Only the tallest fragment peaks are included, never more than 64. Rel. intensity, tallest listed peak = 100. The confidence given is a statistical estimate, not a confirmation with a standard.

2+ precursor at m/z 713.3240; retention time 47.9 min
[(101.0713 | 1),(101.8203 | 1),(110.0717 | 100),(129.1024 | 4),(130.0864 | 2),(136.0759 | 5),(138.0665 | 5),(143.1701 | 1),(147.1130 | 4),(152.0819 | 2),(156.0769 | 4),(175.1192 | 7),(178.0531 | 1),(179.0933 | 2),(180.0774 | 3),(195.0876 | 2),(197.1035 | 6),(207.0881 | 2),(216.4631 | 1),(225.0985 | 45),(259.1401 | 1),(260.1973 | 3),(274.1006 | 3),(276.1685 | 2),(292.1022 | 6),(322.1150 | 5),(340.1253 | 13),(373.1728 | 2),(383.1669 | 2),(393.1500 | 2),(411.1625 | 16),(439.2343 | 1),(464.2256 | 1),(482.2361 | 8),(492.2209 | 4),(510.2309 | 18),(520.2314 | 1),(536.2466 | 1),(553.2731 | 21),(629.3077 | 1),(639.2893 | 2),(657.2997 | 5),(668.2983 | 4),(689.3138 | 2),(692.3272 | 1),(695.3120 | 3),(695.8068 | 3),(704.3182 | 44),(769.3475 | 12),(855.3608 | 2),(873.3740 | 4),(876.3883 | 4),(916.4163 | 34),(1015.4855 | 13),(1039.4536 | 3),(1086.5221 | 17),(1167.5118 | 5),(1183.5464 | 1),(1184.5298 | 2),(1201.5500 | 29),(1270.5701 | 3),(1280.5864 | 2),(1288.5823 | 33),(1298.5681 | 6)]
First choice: HSDAVFTDNYTR - very strong
Error: +1.0 ppm | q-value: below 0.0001 | Source protein: VIP peptides (Vip, P32648) | Protein's organism: Mus musculus | Measured neutral mass: 1424.633 Da
Fragment assignments:
[(101.0713 | 1) [?],(101.8203 | 1) [?],(110.0717 | 100) [Imm-H],(129.1024 | 4) [?],(130.0864 | 2) [?],(136.0759 | 5) [Imm-Y],(138.0665 | 5) [?],(143.1701 | 1) [?],(147.1130 | 4) [?],(152.0819 | 2) [?],(156.0769 | 4) [?],(175.1192 | 7) [y1],(178.0531 | 1) [?],(179.0933 | 2) [?],(180.0774 | 3) [?],(195.0876 | 2) [?],(197.1035 | 6) [a2],(207.0881 | 2) [b2-18],(216.4631 | 1) [?],(225.0985 | 45) [b2],(259.1401 | 1) [y2-17],(260.1973 | 3) [?],(274.1006 | 3) [?],(276.1685 | 2) [y2],(292.1022 | 6) [?],(322.1150 | 5) [b3-18],(340.1253 | 13) [b3],(373.1728 | 2) [int SDAV],(383.1669 | 2) [a4],(393.1500 | 2) [b4-18],(411.1625 | 16) [b4],(439.2343 | 1) [y3],(464.2256 | 1) [?],(482.2361 | 8) [a5],(492.2209 | 4) [b5-18],(510.2309 | 18) [b5],(520.2314 | 1) [?],(536.2466 | 1) [y4-17],(553.2731 | 21) [y4],(629.3077 | 1) [a6],(639.2893 | 2) [b6-18],(657.2997 | 5) [b6],(668.2983 | 4) [y5],(689.3138 | 2) [?],(692.3272 | 1) [?],(695.3120 | 3) [?],(695.8068 | 3) [?],(704.3182 | 44) [precursor-18^2],(769.3475 | 12) [y6],(855.3608 | 2) [b8-18],(873.3740 | 4) [b8],(876.3883 | 4) [?],(916.4163 | 34) [y7],(1015.4855 | 13) [y8],(1039.4536 | 3) [?],(1086.5221 | 17) [y9],(1167.5118 | 5) [?],(1183.5464 | 1) [y10-18],(1184.5298 | 2) [y10-17],(1201.5500 | 29) [y10],(1270.5701 | 3) [y11-18],(1280.5864 | 2) [?],(1288.5823 | 33) [y11],(1298.5681 | 6) [?]]
Further peaks fit a co-eluting peptide: SRAEAETMYQIK (2+), giving y1 = 147.1130 | y2 = 260.1973 | b8 = 876.3883 | b9 = 1039.4536 | b10 = 1167.5118 | b11 = 1280.5864

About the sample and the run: Organism of origin: Mus musculus. Experimental condition: genotype: wild type; health: healthy. The proteins were cleaved with trypsin. Instrument: Q Exactive HF-X, HCD.